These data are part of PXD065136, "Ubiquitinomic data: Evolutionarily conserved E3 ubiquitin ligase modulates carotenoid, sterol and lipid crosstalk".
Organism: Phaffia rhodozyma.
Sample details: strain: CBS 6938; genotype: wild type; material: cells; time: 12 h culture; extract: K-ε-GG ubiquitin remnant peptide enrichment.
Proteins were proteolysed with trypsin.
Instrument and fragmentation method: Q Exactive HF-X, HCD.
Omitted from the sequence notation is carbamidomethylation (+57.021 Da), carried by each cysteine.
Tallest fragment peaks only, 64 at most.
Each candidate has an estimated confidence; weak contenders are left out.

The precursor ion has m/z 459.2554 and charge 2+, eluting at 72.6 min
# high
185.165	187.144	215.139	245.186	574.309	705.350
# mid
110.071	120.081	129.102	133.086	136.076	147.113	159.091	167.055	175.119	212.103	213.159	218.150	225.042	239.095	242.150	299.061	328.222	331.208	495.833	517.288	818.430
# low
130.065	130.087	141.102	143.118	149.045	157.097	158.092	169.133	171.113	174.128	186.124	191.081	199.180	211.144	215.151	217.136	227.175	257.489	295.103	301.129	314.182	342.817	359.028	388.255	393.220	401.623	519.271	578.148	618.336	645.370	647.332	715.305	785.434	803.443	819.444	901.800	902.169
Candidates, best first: {"VLMGWGVR": "99%"}
Chemical formula: C42H68N12O9S | Theoretical neutral mass: 916.4953 Da | Bond coverage: 6 of 7 | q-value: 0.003 | Taxon: Phaffia rhodozyma | Observed mass: 916.496 Da
Explained peaks: 158.09 y1-NH3 | 159.09 imm(W) | 175.12 y1 | 185.17 a2 | 213.16 b2 | 301.13 int GWG | 314.18 y3-NH3 | 331.21 y3 | 517.29 y4 | 574.31 y5 | 705.35 y6 | 818.43 y7